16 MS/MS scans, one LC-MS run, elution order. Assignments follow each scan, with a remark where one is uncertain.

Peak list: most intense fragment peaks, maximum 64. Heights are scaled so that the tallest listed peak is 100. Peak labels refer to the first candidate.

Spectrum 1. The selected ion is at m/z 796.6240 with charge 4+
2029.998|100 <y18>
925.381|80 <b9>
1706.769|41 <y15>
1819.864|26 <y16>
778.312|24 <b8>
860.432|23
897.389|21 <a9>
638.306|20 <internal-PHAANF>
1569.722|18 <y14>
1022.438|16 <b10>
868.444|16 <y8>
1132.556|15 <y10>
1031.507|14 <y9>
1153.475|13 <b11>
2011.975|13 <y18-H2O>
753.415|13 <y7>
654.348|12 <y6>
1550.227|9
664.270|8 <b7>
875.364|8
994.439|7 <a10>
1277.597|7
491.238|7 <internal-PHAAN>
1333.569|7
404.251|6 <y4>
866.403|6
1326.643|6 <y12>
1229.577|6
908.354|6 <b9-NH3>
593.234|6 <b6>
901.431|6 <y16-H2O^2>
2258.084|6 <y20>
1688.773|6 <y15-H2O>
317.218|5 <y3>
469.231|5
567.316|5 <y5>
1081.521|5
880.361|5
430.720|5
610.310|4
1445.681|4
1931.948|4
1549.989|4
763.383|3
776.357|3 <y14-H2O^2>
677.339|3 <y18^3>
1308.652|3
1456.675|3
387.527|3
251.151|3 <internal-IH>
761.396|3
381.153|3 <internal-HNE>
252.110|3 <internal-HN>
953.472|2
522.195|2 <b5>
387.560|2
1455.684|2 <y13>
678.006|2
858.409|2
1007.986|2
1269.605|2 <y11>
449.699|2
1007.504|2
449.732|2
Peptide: N(deam)GDPHAANFPMPIIHNEGHTYDVSYSGLK selected as M+1
Posterior probability: 90%
Molecular formula: C141H204N38O45S
Calculated mass: 3181.4563 Da
Backbone bonds with an ion: 21 of 28
Source protein: tRNA N6-adenosine threonylcarbamoyltransferase (tsaD, A0A0B7GW34)
Location: 188-216
Order not fixed by the main ion series: N1-H5, P12-I13, G27-K29

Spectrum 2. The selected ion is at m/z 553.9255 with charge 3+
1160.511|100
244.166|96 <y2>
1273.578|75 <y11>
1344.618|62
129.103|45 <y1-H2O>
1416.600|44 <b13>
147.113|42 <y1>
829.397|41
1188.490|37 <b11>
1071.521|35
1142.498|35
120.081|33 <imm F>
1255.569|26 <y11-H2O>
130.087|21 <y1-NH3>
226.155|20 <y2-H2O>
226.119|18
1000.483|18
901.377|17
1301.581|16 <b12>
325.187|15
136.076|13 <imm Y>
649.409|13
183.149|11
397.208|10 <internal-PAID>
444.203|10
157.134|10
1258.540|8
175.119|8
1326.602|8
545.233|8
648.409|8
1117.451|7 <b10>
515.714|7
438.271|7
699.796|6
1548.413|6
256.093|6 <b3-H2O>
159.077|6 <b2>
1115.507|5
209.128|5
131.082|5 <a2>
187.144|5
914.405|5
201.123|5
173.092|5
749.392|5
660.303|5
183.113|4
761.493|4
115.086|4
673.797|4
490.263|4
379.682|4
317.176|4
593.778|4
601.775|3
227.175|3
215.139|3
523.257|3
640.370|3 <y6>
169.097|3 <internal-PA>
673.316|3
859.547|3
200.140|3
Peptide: ASDIEGVFYPAIDPK and a calcium ion in place of two protons (+37.947 Da), position not fixed by the fragments
Posterior probability: 90%
Source protein: Pyruvate, phosphate dikinase (ppdK, A0A0B7GVS2)
Location: 385-399

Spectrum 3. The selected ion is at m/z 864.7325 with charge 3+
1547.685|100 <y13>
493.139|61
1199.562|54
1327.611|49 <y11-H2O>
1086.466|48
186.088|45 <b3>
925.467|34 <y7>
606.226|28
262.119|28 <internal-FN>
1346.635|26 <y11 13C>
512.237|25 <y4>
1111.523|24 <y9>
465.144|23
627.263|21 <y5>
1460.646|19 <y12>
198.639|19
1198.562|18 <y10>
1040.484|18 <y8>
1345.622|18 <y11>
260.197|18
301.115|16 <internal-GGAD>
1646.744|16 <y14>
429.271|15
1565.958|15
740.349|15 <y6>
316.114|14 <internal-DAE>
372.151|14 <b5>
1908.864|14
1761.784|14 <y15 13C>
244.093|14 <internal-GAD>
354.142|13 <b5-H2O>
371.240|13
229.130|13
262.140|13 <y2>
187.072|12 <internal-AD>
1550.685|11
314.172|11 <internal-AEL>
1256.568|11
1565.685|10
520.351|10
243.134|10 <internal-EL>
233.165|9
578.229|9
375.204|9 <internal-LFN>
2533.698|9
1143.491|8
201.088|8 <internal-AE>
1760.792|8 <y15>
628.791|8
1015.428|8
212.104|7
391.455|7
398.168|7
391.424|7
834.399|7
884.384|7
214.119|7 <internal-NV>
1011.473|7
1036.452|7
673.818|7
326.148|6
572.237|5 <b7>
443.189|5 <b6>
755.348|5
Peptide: AGGADAELFNVSDFSADK(cam)LDSYDK
Posterior probability: 75%

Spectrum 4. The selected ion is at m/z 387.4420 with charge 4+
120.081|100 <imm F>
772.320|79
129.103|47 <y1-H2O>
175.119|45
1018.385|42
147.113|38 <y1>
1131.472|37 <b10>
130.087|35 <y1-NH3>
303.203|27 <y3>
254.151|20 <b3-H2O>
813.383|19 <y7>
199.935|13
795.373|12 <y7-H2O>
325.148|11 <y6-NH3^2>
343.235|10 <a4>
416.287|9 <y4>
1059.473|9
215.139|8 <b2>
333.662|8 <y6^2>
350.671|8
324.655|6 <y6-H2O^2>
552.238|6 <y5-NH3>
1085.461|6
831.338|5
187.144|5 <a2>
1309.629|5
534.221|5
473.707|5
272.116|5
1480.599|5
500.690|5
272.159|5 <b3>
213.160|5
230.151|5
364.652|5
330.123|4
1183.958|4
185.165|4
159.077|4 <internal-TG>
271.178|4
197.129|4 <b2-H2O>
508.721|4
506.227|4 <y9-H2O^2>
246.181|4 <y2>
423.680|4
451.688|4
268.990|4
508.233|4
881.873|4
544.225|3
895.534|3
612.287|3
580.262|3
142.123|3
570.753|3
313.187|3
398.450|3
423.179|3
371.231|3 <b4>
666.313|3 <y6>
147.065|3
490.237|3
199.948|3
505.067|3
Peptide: ITGVFTDFPDIGVK with a calcium ion in place of two protons (+37.947 Da) (unlocalised)
Posterior probability: 90%
Source protein: glycerophosphodiester phosphodiesterase (glpQ, A0AAE6IW36)
Location: 336-349

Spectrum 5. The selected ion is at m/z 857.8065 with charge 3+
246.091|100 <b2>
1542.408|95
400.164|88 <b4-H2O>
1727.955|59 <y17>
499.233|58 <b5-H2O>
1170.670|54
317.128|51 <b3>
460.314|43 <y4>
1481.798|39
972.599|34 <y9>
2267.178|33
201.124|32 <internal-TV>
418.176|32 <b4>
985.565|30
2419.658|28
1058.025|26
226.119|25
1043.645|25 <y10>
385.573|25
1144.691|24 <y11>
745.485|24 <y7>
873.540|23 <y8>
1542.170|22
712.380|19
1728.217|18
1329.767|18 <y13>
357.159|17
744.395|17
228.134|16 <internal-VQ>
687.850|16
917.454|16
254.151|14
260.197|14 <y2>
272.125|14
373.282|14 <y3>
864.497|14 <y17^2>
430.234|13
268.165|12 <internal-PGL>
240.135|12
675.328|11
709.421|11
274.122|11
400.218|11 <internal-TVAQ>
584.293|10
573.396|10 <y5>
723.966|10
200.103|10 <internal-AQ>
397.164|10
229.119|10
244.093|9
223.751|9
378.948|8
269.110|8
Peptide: (carb)-MAATVAQKPGLMGQTAVQTAISILK
Posterior probability: 90%
Molecular formula: C111H195N31O34S2
Calculated mass: 2570.3924 Da
Backbone bonds with an ion: 14 of 24
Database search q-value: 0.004
Order not fixed by the main ion series: M1-A2, V5-K8, P9-M12, G13-Q14, T19-A20, L24-K25

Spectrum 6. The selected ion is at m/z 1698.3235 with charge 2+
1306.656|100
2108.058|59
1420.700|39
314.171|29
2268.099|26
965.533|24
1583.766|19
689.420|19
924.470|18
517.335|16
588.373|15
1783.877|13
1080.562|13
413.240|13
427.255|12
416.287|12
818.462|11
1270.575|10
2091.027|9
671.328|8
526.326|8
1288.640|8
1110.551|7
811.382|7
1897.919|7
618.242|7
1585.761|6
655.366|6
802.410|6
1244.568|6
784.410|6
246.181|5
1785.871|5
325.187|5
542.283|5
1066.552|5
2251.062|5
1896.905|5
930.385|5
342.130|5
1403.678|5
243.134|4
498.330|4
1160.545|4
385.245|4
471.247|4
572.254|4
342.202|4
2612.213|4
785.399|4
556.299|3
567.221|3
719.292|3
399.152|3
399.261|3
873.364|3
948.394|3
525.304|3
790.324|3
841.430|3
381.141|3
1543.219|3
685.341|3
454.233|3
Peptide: no confident match

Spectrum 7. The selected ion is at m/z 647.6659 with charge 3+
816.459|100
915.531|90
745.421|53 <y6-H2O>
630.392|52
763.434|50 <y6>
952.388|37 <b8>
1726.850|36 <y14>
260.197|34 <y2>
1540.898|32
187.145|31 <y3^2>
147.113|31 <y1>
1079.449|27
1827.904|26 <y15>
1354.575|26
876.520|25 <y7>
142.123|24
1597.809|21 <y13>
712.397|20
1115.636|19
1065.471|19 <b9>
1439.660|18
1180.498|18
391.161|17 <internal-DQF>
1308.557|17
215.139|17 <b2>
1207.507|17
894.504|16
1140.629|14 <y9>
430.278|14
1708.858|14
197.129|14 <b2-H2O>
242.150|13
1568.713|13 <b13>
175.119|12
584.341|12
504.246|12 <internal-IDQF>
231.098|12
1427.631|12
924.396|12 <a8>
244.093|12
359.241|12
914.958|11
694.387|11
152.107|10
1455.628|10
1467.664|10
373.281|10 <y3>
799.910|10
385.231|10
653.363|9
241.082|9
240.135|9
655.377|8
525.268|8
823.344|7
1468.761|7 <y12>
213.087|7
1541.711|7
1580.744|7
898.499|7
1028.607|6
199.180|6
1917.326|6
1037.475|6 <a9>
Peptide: LTEEEAQELIDQFIIK with a sodium ion in place of a proton (+21.982 Da); the site is not settled
Posterior probability: 90%
Source protein: Formate acetyltransferase (pflB, A0AAE6IX37)
Location: 288-303

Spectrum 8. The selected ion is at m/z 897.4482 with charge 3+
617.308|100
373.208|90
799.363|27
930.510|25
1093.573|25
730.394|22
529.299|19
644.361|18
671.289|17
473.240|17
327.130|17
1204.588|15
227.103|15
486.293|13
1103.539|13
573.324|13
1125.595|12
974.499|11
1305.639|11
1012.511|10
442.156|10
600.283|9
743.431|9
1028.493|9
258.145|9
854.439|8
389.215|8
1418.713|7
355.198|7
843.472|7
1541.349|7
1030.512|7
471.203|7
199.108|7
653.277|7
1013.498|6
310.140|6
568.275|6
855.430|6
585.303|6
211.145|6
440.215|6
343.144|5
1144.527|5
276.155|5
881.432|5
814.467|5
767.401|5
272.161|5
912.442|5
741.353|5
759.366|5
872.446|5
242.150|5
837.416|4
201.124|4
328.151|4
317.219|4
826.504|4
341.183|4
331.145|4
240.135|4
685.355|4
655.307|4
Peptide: unidentified

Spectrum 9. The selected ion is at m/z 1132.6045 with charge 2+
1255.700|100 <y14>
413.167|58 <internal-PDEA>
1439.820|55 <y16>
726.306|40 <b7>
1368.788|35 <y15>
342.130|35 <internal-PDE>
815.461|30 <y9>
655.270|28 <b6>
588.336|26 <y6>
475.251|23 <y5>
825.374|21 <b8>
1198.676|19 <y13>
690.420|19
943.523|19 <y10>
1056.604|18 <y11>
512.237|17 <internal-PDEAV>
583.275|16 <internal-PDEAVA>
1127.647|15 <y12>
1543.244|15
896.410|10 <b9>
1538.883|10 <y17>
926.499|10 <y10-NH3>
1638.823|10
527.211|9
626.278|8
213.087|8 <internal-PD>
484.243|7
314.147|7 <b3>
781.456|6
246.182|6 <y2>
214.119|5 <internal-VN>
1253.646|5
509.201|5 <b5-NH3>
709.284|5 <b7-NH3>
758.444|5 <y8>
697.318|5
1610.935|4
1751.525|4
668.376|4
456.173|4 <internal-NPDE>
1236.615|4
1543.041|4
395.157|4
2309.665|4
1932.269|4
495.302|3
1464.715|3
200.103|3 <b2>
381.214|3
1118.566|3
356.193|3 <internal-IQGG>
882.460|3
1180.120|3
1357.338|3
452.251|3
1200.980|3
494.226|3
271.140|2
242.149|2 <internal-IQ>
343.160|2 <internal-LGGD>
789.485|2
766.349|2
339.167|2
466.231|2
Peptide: (carb)-GVNPDEAVAIGAAIQGGILGGDVK
Posterior probability: 90%
Molecular formula: C97H162N28O34
Calculated mass: 2263.1808 Da
Backbone bonds with an ion: 16 of 23
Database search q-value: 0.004
Source protein: Chaperone protein DnaK (dnaK, A0A0B7GVT9)
Location: 358-381
Order not fixed by the main ion series: G1-V2, P4-E6, G17-I18, G20-D22, V23-K24

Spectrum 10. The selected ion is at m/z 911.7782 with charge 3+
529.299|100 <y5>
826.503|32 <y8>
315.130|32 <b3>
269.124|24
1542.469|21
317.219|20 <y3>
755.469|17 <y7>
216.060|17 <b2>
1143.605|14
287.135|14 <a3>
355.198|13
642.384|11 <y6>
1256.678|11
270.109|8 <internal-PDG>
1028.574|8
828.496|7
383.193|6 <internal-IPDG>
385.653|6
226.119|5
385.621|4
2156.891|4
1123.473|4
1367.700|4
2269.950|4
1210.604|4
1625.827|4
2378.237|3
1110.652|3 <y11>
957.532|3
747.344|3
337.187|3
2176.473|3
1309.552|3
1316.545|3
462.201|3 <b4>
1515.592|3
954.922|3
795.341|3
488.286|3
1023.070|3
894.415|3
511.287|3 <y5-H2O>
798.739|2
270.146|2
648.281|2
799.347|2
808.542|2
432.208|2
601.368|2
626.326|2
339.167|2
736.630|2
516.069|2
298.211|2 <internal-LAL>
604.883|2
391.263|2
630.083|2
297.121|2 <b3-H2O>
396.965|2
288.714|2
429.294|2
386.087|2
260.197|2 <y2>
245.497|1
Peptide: (carb)-DGVFSEFFHVNDADGNLALIPDGIK
Posterior probability: 35%

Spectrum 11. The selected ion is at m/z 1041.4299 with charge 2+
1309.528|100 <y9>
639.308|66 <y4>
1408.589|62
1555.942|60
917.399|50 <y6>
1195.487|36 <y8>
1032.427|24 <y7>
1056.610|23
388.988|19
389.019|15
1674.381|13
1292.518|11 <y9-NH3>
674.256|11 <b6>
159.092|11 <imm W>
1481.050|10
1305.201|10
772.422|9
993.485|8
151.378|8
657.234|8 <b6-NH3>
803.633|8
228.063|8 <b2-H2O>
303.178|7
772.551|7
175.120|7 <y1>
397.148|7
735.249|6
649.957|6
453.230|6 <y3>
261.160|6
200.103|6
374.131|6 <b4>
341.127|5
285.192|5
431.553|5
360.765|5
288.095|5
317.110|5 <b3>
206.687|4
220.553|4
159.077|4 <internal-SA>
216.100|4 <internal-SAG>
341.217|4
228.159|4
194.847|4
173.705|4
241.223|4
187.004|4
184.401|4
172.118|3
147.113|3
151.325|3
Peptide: (carb)-DSAGNWVNYDYDWMFR
Posterior probability: 80%

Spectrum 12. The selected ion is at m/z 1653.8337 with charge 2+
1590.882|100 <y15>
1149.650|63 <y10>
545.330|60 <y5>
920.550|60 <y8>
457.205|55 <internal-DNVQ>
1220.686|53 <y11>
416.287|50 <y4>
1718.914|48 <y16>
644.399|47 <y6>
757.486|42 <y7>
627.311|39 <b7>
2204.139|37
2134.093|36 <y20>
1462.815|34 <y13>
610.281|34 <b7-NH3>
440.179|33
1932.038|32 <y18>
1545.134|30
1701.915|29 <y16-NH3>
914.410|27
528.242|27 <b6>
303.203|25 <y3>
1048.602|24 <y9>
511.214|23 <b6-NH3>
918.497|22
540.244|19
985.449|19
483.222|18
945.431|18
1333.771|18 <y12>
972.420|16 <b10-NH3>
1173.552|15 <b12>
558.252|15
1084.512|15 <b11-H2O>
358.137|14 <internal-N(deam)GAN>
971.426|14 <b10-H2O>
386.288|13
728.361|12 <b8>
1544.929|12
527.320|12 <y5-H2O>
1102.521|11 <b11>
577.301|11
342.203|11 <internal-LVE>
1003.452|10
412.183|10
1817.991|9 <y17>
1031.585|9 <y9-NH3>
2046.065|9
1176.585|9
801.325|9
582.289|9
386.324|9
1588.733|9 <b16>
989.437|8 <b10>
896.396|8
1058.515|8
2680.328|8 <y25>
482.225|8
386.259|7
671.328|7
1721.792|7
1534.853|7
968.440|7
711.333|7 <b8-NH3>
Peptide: AVN(deam)GANVTC(cam)TIASDNVQGAELATQYLVELVGK
Posterior probability: 95%
Molecular formula: C141H232N38O51S
Calculated mass: 3305.6449 Da
Backbone bonds with an ion: 21 of 31
Order not fixed by the main ion series: A1-N6, C9-T10, S13-D14, G18-A19, V30-K32

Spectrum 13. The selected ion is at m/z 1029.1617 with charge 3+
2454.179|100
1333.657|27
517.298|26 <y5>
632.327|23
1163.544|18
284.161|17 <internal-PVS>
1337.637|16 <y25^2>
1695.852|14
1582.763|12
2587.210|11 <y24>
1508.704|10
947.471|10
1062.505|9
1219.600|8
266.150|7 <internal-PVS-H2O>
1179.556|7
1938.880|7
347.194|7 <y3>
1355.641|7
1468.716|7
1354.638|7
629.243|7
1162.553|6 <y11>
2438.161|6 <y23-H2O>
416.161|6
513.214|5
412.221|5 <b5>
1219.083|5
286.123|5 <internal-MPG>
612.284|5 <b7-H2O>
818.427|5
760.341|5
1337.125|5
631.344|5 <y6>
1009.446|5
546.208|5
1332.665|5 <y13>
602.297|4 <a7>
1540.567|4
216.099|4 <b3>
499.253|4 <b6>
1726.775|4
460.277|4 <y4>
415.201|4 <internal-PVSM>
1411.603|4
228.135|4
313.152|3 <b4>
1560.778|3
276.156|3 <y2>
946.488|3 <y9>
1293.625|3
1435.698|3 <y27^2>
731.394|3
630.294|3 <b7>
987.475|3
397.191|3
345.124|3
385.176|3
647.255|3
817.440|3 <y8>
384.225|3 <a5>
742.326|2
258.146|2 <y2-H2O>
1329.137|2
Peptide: SGAPVSMPGMMETILNLGLTDESVNGLAEK + an aluminium ion in place of three protons (+23.958 Da) (site open)
Posterior probability: 40%

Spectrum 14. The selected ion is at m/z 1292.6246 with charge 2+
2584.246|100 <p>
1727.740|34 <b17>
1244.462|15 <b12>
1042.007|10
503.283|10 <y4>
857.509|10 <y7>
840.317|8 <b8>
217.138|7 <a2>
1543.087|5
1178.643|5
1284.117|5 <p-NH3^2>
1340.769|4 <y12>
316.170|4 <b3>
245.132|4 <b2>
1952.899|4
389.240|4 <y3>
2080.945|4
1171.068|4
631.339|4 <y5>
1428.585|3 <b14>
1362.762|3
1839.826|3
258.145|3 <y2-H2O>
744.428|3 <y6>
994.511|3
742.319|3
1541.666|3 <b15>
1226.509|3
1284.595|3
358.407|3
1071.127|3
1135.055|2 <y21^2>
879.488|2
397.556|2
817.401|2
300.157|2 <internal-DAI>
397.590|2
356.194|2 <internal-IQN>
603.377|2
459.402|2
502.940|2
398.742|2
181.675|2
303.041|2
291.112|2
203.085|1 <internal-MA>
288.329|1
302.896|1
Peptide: IMAADSNDSTTDAILADIIQNLEK + a sodium ion in place of a proton (+21.982 Da) (site open)
Posterior probability: 40%

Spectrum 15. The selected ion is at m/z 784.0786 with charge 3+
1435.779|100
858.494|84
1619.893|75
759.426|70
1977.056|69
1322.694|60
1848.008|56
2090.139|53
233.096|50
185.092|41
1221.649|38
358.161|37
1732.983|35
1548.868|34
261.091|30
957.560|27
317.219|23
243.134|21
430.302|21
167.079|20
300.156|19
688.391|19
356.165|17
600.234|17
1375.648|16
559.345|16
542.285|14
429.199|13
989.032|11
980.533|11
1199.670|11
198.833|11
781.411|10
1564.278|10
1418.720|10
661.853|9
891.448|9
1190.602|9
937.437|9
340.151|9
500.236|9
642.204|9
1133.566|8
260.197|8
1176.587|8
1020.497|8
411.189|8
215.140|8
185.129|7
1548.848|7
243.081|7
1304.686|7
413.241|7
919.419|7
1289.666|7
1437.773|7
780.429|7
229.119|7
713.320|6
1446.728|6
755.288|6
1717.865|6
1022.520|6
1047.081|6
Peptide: none found

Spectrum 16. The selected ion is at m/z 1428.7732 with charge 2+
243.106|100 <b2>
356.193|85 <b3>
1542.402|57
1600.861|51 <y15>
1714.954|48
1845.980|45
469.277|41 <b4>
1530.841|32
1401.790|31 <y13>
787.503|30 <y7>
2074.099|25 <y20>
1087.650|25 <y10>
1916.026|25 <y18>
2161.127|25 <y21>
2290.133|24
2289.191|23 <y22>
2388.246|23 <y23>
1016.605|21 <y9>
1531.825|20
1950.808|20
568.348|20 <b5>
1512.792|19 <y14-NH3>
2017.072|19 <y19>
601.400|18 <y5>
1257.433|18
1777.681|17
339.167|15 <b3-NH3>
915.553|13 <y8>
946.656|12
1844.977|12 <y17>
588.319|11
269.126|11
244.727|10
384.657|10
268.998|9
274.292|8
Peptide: NQILVQSGTAMLAQAN(deam)QATQSVLSLLR
Posterior probability: 70%
Close rivals: NQILVQSGTAMLAQANQ(deam)ATQSVLSLLR (confidence 25%)
Same sequence; the site is what is uncertain.
Source protein: Flagellar filament 33 kDa core protein (P21989)
Location: 260-286

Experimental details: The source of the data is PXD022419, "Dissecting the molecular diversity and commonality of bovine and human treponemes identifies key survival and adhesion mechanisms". Sample details: organism: Treponema phagedenis; material: cell pellet. Proteins were subjected to digestion with trypsin. Measurements were performed with Q Exactive as the instrument.